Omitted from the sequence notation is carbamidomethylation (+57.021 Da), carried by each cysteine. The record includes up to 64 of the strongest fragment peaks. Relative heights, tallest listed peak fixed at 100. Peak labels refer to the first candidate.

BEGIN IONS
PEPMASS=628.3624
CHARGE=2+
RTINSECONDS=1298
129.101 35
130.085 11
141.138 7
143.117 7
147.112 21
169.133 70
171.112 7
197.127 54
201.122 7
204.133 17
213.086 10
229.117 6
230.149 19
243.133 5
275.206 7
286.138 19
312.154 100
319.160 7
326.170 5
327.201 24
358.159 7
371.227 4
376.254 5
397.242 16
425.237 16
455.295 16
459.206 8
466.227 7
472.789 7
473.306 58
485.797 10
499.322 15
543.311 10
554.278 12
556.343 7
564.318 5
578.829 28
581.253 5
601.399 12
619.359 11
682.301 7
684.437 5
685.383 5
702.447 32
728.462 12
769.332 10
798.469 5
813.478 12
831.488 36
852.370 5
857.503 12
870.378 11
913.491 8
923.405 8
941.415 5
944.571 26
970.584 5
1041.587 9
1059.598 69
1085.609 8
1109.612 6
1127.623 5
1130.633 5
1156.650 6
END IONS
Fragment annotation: no ion series assigned
Top candidate: unidentified

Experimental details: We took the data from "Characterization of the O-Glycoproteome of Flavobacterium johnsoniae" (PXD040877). Organism: Flavobacterium johnsoniae UW101. The sample: strain: UW101; material: soluble fraction; extract: SDS-PAGE gel bands, trypsin digest. Protease used: trypsin. Acquisition instrument: Orbitrap Fusion Lumos.